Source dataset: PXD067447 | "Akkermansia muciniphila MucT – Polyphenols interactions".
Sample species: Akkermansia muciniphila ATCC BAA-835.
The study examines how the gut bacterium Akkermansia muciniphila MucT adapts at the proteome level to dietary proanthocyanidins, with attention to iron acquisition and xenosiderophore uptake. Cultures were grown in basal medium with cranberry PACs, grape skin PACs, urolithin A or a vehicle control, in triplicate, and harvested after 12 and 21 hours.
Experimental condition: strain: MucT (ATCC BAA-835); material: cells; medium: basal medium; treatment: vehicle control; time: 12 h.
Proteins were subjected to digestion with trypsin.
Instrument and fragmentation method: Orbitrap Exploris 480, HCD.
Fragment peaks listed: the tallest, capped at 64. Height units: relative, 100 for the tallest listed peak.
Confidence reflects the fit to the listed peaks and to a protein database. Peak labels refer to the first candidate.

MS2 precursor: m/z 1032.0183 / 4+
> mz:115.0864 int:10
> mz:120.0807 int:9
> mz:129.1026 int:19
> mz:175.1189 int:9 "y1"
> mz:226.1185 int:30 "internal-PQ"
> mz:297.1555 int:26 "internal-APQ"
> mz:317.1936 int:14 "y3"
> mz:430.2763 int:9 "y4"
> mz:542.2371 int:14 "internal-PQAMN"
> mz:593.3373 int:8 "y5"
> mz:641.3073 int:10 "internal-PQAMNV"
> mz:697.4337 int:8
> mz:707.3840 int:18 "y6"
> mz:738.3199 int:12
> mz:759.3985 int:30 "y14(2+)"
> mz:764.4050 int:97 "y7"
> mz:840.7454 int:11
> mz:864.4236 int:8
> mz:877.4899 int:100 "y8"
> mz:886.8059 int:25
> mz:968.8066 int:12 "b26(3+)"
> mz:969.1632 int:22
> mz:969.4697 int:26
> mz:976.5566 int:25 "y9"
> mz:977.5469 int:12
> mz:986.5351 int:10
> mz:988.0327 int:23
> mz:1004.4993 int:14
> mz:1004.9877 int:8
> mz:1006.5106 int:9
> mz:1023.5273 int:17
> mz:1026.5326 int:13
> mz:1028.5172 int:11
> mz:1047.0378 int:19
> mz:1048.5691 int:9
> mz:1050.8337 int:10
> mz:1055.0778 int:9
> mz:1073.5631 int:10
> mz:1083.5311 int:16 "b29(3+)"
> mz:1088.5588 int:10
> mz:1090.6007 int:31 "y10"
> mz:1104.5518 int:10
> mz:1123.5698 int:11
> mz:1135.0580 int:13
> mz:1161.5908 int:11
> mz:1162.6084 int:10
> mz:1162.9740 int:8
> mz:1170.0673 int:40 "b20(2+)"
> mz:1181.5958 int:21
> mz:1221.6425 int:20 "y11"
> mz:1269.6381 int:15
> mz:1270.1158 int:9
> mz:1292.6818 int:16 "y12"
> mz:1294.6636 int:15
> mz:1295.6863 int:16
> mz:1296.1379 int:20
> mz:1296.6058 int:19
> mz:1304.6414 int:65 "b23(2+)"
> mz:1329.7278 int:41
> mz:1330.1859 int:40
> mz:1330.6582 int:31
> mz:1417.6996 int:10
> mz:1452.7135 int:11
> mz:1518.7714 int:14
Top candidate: MDPTNVTEWLKHVRDNAPYAPTAPQAMNVLGNYLAAR (90%)
Modified residues: none; Elemental formula: C182H282N52O54S2; Share of listed intensity explained: 47%; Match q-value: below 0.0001; Protein's organism: Akkermansia muciniphila; Measured neutral mass: 4124.044 Da